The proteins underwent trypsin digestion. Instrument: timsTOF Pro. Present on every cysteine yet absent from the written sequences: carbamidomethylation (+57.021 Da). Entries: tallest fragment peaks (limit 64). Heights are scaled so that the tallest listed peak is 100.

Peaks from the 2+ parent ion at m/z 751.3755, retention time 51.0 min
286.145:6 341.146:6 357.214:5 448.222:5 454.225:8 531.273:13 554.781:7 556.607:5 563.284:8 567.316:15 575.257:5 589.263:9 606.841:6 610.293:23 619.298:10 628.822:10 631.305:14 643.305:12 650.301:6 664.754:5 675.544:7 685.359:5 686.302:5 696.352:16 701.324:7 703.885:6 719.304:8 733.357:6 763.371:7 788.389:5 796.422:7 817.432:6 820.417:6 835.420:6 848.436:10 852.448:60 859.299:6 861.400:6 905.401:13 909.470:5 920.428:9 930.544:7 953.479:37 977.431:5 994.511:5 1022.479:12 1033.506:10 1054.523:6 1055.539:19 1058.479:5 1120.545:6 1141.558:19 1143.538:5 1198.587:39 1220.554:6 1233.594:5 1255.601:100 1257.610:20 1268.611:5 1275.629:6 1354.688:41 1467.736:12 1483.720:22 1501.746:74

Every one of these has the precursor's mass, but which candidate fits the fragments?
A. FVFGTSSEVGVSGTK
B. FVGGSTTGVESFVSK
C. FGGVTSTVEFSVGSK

The peptide is FVGGSTTGVESFVSK (B).

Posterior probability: 99%
Fragment ions:
567.316,y5
696.352,y6
852.448,y8
953.479,y9
1054.523,y10
1141.558,y11
1198.587,y12
1255.601,y13
1354.688,y14
448.222,b5
1022.479,b11
1268.611,b13
835.420,y8-NH3
619.298,y13-H2O^2
788.389,b9-H2O
1501.746,p